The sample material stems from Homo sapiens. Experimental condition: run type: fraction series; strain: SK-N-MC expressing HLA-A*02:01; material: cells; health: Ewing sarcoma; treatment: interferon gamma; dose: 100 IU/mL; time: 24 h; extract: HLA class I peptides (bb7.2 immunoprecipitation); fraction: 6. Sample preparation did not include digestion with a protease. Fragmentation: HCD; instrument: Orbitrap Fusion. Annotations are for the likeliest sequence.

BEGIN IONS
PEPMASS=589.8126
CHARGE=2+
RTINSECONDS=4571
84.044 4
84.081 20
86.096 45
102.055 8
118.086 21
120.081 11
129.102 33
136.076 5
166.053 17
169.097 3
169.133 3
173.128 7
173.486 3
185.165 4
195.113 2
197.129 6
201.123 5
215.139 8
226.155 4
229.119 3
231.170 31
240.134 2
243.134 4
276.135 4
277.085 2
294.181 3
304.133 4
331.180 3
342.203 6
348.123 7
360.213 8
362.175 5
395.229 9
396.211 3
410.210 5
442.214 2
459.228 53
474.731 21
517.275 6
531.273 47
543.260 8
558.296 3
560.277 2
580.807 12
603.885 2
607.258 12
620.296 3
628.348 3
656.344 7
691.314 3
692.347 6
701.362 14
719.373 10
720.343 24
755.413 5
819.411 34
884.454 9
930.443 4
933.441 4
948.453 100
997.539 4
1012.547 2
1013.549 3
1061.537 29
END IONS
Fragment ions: 118.086 y1+ +V, 231.170 y2+ +L, 360.213 y3+ +E, 331.180 b3+ +KMA, 607.258 b5+ +EM(ox), 304.133 b5++, 720.343 b6+ +L, 819.411 b7+ +V, 410.210 b7++, 948.453 b8+ +E, 474.731 b8++, 1061.537 b9+ +L, 531.273 b9++, 342.203 y3-H2O+, 442.214 b4-H2O+, 543.260 b5-CH4SO+, 656.344 b6-CH4SO+, 755.413 b7-CH4SO+, 884.454 b8-CH4SO+, 930.443 b8-H2O+, 997.539 b9-CH4SO+, 692.347 a6+, 580.807 prec-H2O++, 215.139 int(EL-CO), 229.119 int(VE), 243.134 int(EL), 277.085 int(EM(ox)), 348.123 int(AEM(ox)), 84.044 immonium E-H2O, 84.081 immonium K-NH3, 86.096 immonium L/I, 102.055 immonium E
Likeliest peptide: KMAEM(ox)LVELV
Probability: 95%
Modified residues: oxidation on M5
Chemical formula: C51H91N11O16S2
Theoretical neutral mass: 1177.6087 Da
Share of listed intensity explained: 68%
Measured neutral mass: 1177.611 Da
Stretches of unproven order: K1-A3, E4-M5
Further peaks fit a co-eluting peptide: SLFQGSVPPVM(ox), charge 2, m/z 589.30; its peaks: 166.053 y1+, 201.123 b2+, 362.175 y3+, 459.228 y4+, 558.296 y5+, 719.373 b7+, 1012.547 b10+